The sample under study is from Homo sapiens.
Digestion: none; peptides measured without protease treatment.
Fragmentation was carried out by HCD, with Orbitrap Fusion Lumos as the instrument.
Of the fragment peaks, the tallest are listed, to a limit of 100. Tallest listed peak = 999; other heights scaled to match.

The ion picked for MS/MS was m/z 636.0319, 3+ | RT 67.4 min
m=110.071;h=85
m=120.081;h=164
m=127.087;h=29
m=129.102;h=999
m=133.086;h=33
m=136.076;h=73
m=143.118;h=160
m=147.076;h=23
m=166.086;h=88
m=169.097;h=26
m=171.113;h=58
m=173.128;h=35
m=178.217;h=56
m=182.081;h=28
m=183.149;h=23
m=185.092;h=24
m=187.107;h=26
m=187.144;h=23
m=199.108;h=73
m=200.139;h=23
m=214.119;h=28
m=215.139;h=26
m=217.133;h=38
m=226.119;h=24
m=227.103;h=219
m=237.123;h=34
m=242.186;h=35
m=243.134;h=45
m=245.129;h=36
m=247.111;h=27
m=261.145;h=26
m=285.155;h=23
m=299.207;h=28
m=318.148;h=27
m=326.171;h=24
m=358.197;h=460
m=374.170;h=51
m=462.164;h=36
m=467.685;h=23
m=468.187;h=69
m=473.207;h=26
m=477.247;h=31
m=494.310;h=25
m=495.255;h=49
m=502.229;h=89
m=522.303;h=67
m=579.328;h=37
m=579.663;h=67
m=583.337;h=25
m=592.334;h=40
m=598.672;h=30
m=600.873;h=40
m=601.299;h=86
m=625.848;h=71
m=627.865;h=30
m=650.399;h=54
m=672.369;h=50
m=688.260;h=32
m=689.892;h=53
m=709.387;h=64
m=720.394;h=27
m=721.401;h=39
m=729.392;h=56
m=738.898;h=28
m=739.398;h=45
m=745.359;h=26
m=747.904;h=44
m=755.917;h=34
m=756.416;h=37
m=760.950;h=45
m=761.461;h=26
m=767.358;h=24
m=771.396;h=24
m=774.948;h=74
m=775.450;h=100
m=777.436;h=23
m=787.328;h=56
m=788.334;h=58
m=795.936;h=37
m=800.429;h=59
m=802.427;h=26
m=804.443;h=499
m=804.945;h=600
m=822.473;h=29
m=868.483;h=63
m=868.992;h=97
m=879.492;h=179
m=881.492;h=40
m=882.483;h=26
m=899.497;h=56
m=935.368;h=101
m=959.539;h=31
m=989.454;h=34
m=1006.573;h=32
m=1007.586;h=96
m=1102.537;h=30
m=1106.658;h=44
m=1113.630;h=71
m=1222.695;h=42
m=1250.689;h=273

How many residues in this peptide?
The peptide has 17 residues.

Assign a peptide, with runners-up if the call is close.
GLKPFEQVKGITLHPEL - near certain

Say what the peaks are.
[(110.071, "imm(H)"), (120.081, "imm(F)"), (143.118, "a2"), (171.113, "b2"), (243.134, "y2-H2O"), (261.145, "y2"), (299.207, "b3"), (358.197, "y3"), (374.170, "PFE internal"), (477.247, "y4-H2O"), (495.255, "y4"), (502.229, "PFEQ internal"), (579.328, "y15^3"), (579.663, "y15^3+i"), (601.299, "PFEQV internal"), (672.369, "b6"), (709.387, "y6"), (729.392, "PFEQVK internal"), (755.917, "y13^2"), (756.416, "y13^2+i"), (774.948, "b14^2"), (775.450, "b14^2+i"), (795.936, "y14-NH3^2"), (800.429, "b7"), (804.443, "y14^2"), (804.945, "y14^2+i"), (822.473, "y7"), (868.483, "y15^2"), (868.992, "y15^2+i"), (879.492, "y8"), (881.492, "b8-H2O"), (899.497, "b8"), (1007.586, "y9"), (1106.658, "y10")]